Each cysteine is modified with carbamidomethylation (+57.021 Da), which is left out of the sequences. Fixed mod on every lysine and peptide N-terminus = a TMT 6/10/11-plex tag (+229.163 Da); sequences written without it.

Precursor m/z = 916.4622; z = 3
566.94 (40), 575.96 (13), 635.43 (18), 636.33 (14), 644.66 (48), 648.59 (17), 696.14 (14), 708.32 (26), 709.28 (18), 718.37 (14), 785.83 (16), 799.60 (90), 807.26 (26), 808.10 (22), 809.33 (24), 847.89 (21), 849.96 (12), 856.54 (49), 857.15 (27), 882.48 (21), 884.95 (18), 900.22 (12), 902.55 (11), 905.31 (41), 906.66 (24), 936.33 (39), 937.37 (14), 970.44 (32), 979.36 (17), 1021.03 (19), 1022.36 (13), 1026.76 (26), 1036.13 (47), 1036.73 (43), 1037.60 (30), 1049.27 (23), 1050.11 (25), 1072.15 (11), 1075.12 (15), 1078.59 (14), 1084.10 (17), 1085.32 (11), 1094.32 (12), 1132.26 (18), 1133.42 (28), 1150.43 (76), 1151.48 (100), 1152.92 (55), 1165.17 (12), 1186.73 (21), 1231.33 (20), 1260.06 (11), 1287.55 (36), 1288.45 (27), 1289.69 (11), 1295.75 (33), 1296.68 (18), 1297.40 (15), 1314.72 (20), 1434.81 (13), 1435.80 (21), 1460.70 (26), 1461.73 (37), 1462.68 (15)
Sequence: FDTDVELTYFHNGGILNYMIR (99%)
Mods: only the fixed ones | Calculated mass: 2746.3628 Da | Precursor mass error: +0.7 ppm | Backbone bonds with an ion: 11 of 20 | Species: Mus musculus | Measured neutral mass: 2746.365 Da | Stretches of unproven order: F1-D4, T8-Y9, H11-N12, G14-I15, N17-Y18, M19-R21
Peak labels:
696.14,y_5
809.33,y_6
979.36,y_8
1036.73,y_9
1287.55,y_11
644.66,y_11(2+)
1434.81,y_12
849.96,y_14(2+)
566.94,y_14(3+)
906.66,y_15(2+)
708.32,b_4
807.26,b_5
936.33,b_6
1049.27,b_7
1460.70,b_10
856.54,b_12(2+)
884.95,b_13(2+)
970.44,b_15(2+)
1026.76,b_16(2+)
1165.17,b_18(2+)
799.60,y_13(2+) or b_11(2+)
1150.43,b_8 or y_10
937.37,b_6+i
1037.60,y_9+i
1288.45,y_11+i

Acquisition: Organism of origin: Mus musculus. Recorded for this sample: material: liver; strain: Collaborative Cross inbred strains (mixed); mixed: 10 Collaborative Cross mice of both sexes plus pooled reference channel. Proteolytic enzyme: trypsin. Setup: Orbitrap Fusion Lumos, CID. Fragment masses are of low resolution, good to about 0.5 m/z.